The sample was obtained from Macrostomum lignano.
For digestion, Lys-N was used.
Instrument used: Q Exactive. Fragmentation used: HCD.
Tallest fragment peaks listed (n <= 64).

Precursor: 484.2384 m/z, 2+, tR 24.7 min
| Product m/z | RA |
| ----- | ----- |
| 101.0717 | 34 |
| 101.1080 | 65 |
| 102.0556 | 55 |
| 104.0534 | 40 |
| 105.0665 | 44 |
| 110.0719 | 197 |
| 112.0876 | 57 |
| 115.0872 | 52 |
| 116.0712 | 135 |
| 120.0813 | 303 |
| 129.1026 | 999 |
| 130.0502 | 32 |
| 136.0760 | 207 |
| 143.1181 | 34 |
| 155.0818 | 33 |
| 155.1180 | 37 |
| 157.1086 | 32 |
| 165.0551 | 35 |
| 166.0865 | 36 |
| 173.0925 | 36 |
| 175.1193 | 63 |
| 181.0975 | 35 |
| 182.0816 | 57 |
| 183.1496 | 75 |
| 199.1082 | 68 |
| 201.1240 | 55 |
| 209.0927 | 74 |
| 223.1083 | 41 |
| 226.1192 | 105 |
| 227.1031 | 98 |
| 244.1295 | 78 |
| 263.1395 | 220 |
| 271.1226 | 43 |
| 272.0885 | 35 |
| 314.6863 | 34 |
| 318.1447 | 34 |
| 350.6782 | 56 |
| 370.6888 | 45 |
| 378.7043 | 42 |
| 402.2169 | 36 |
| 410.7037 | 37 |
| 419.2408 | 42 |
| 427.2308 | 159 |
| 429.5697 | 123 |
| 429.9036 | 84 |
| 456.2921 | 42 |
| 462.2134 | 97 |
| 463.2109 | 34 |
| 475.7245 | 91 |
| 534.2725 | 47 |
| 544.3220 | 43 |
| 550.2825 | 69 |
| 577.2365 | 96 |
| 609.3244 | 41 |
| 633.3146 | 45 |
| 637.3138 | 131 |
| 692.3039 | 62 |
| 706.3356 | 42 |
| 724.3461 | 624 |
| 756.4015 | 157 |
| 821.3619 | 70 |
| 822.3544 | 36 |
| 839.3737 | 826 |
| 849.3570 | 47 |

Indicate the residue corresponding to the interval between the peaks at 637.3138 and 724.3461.
The match is serine (S): gap 87.0323, residue mass 87.0320.

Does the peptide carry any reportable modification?
None to report.

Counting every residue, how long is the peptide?
8 residues in total.

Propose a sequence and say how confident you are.
1. KDSSMRPF (99%)

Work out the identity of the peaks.
a1 = 101.1080; immonium M = 104.0534; immonium R-NH3 = 112.0876; immonium F = 120.0813; y1 = 166.0865; b2-H2O = 226.1192; b2-NH3 = 227.1031; b2 = 244.1295; y2 = 263.1395; y3-NH3 = 402.2169; y3 = 419.2408; internal SSMR = 462.2134; parent-NH3^2 = 475.7245; y4 = 550.2825; y5 = 637.3138; y6-H2O = 706.3356; y6 = 724.3461; y7-H2O = 821.3619; y7-NH3 = 822.3544; y7 = 839.3737

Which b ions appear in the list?
b2.